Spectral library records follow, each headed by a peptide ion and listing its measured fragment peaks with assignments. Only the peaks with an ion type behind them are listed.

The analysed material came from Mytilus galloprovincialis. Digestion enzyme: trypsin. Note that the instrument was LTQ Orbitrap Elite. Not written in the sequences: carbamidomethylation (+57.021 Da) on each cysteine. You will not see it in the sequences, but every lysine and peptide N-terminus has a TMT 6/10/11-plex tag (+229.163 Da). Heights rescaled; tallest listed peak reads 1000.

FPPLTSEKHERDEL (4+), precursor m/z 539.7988
(110.071, 206) "imm. H"
(120.081, 34) "imm. F"
(230.170, 409) "tag ion"
(349.243, 107) "a1"
(377.238, 1000) "b1"
(474.292, 88) "b2"
(532.272, 29) "y4"
(656.431, 30) "a4"
(661.314, 34) "y5"
(684.429, 65) "b4"
(686.356, 25) "y9^2+"
(798.371, 26) "y6"
(1472.746, 118) "y10"
Match confidence: 0.99

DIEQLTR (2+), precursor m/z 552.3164
(101.070, 123) "imm. Q"
(102.055, 236) "imm. E"
(158.093, 218) "y1-NH3"
(175.119, 600) "y1"
(230.170, 548) "tag ion"
(259.141, 115) "y2-NH3"
(345.196, 343) "b1"
(430.284, 104) "a2"
(458.281, 229) "b2"
(517.310, 175) "y4"
(559.324, 117) "a3"
(587.323, 953) "b3"
(646.348, 168) "y5"
(687.388, 283) "a4"
(715.382, 1000) "b4"
(759.436, 860) "y6"
(800.470, 117) "a5"
(828.465, 335) "b5"
Match confidence: 0.95

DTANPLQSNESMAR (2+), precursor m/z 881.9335
(175.119, 202) "y1"
(230.170, 275) "tag ion"
(345.198, 293) "b1"
(418.250, 201) "a2"
(446.246, 266) "b2"
(464.229, 154) "y4"
(489.288, 194) "a3"
(517.282, 361) "b3"
(603.331, 137) "a4"
(631.327, 934) "b4"
(728.372, 151) "b5"
(794.343, 245) "y7"
(841.467, 147) "b6"
(922.404, 163) "y8"
(1115.510, 162) "y10-NH3"
(1132.543, 1000) "y10"
(1246.581, 207) "y11"
(1418.685, 401) "y13"
Match confidence: 0.99

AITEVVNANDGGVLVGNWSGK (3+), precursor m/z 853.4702
(159.091, 116) "imm. W"
(230.170, 455) "tag ion"
(376.276, 349) "y1"
(414.292, 92) "b2"
(433.297, 285) "y2"
(520.329, 312) "y3"
(644.382, 890) "b4"
(706.407, 164) "y4"
(715.457, 143) "a5"
(743.449, 1000) "b5"
(842.516, 836) "b6"
(877.472, 679) "y6"
(956.561, 408) "b7"
(1027.598, 117) "b8"
(1089.619, 186) "y8"
(1256.667, 151) "b10"
(1352.708, 99) "b12-H2O"
Match confidence: 0.99